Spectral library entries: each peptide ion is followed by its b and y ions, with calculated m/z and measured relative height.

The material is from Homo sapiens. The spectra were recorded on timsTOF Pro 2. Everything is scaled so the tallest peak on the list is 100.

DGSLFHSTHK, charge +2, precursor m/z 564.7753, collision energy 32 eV
1) mz=260.088 y=77 id=b3
2) mz=284.172 y=36 id=y2
3) mz=373.172 y=36 id=b4
4) mz=385.219 y=48 id=y3
5) mz=472.251 y=99 id=y4
6) mz=520.240 y=29 id=b5
7) mz=609.310 y=85 id=y5
8) mz=657.299 y=29 id=b6
9) mz=744.331 y=23 id=b7
10) mz=756.379 y=100 id=y6
11) mz=845.379 y=22 id=b8
12) mz=869.463 y=38 id=y7

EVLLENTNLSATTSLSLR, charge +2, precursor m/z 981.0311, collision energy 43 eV
1) mz=229.118 y=58 id=b2
2) mz=288.203 y=18 id=y2
3) mz=342.202 y=100 id=b3
4) mz=375.235 y=47 id=y3
5) mz=455.286 y=41 id=b4
6) mz=488.319 y=44 id=y4
7) mz=575.351 y=88 id=y5
8) mz=584.329 y=81 id=b5
9) mz=676.399 y=45 id=y6
10) mz=698.372 y=60 id=b6
11) mz=777.446 y=20 id=y7
12) mz=799.420 y=48 id=b7
13) mz=848.484 y=48 id=y8
14) mz=913.463 y=31 id=b8
15) mz=935.516 y=40 id=y9
16) mz=1026.547 y=32 id=b9
17) mz=1048.600 y=36 id=y10
18) mz=1162.643 y=35 id=y11
19) mz=1377.733 y=18 id=y13

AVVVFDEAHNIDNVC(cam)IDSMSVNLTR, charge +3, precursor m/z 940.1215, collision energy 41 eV
1) mz=270.181 y=76 id=b3
2) mz=276.167 y=100 id=y2
3) mz=345.201 y=23 id=y6^2+
4) mz=389.251 y=11 id=y3
5) mz=503.294 y=24 id=y4
6) mz=516.318 y=65 id=b5
7) mz=541.767 y=50 id=b10^2+
8) mz=602.362 y=11 id=y5
9) mz=689.394 y=24 id=y6
10) mz=712.844 y=54 id=b13^2+
11) mz=754.863 y=54 id=y13^2+
12) mz=762.378 y=24 id=b14^2+
13) mz=820.435 y=10 id=y7
14) mz=842.393 y=70 id=b15^2+
15) mz=907.467 y=12 id=y8
16) mz=1022.494 y=75 id=y9
17) mz=1029.988 y=36 id=y18^2+
18) mz=1135.578 y=21 id=y10
19) mz=1225.557 y=22 id=y21^2+
20) mz=1295.608 y=21 id=y11

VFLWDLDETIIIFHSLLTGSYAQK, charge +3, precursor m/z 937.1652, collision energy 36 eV
1) mz=360.228 y=79 id=b3
2) mz=509.272 y=38 id=y4
3) mz=546.307 y=19 id=b4
4) mz=867.457 y=22 id=y8
5) mz=896.504 y=100 id=y16^2+
6) mz=1075.081 y=59 id=y19^2+
7) mz=1132.594 y=46 id=y20^2+
8) mz=1151.112 y=35 id=b20^2+
9) mz=1225.634 y=76 id=y21^2+

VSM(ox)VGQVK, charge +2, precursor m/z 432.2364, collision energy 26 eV
1) mz=246.181 y=14 id=y2
2) mz=334.143 y=11 id=b3
3) mz=431.261 y=41 id=y4
4) mz=490.233 y=10 id=b5
5) mz=530.330 y=35 id=y5
6) mz=618.292 y=19 id=b6
7) mz=677.365 y=62 id=y6
8) mz=717.360 y=30 id=b7
9) mz=764.397 y=100 id=y7

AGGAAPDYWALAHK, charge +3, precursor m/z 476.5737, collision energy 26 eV
1) mz=234.650 y=45 id=y4^2+
2) mz=257.124 y=31 id=b4
3) mz=284.172 y=26 id=y2
4) mz=328.162 y=34 id=b5
5) mz=355.209 y=20 id=y3
6) mz=468.293 y=16 id=y4
7) mz=502.253 y=33 id=y8^2+
8) mz=539.330 y=32 id=y5
9) mz=540.241 y=7 id=b7
10) mz=550.780 y=100 id=y9^2+
11) mz=586.298 y=17 id=y10^2+
12) mz=641.304 y=7 id=b13^2+
13) mz=678.838 y=25 id=y13^2+
14) mz=703.305 y=19 id=b8
15) mz=725.409 y=20 id=y6
16) mz=888.473 y=19 id=y7
17) mz=1100.552 y=28 id=y9